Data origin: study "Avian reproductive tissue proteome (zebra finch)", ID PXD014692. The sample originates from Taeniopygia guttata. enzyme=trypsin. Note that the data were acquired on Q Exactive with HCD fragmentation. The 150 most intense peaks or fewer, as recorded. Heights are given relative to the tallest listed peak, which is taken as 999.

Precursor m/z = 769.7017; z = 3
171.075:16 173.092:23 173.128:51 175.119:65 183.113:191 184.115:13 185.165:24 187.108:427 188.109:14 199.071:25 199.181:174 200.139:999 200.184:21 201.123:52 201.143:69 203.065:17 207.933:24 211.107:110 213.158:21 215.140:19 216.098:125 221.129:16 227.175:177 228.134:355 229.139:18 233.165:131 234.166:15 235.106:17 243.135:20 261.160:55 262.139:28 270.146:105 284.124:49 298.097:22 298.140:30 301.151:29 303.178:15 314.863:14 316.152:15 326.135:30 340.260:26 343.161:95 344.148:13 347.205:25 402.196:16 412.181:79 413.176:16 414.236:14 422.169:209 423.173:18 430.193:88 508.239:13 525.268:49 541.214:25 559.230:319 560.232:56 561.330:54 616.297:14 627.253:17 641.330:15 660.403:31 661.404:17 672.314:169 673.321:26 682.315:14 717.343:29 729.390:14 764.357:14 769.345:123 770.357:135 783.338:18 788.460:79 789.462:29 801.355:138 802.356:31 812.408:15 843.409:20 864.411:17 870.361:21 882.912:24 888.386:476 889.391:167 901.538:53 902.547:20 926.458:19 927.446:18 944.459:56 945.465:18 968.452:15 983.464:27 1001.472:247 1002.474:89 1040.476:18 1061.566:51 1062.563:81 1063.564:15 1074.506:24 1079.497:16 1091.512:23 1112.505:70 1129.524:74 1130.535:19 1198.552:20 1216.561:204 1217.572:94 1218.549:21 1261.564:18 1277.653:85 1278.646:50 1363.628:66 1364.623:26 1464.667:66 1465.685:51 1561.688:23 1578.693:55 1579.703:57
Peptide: NLDSIK(cm)NTFSQLSELHC(cam)DK
Match confidence: 75%
Measured neutral mass: 2306.083 Da
What each peak is: 262.139: y2; 422.169: y3; 559.230: y4; 672.314: y5; 801.355: y6; 888.386: y7; 1001.472: y8; 1129.524: y9; 1216.561: y10; 1363.628: y11; 682.315: y11++; 1464.667: y12; 1578.693: y13; 882.912: y14++; 1040.476: y17++; 228.134: b2; 343.161: b3; 430.193: b4; 843.409: b7; 944.459: b8; 541.214: y4-H2O; 783.338: y6-H2O; 870.361: y7-H2O; 983.464: y8-H2O; 1112.505: y9-NH3; 1198.552: y10-H2O; 1561.688: y13-NH3; 211.107: b2-NH3; 326.135: b3-NH3; 412.181: b4-H2O; 525.268: b5-H2O; 926.458: b8-H2O; 927.446: b8-NH3; 1074.506: b9-NH3; 200.139: a2; 402.196: a4; 173.128: int. SI-CO; 183.113: int. SI-H2O; 201.123: int. SI; 203.065: int. DS; 215.140: int. EL-CO; 216.098: int. NT; 235.106: int. FS; 243.135: int. EL; 298.097: int. HC(cam); 298.140: int. LDS-H2O; 301.151: int. K(cm)N; 316.152: int. LDS; 414.236: int. IK(cm)N; 184.115: int. SI-H2O isotope; 201.143: a2 isotope; 229.139: b2 isotope; 423.173: y3 isotope; 560.232: y4 isotope; 673.321: y5 isotope; 802.356: y6 isotope; 889.391: y7 isotope; 945.465: b8 isotope; 1002.474: y8 isotope; 1130.535: y9 isotope; 1217.572: y10 isotope; 1364.623: y11 isotope; 1579.703: y13 isotope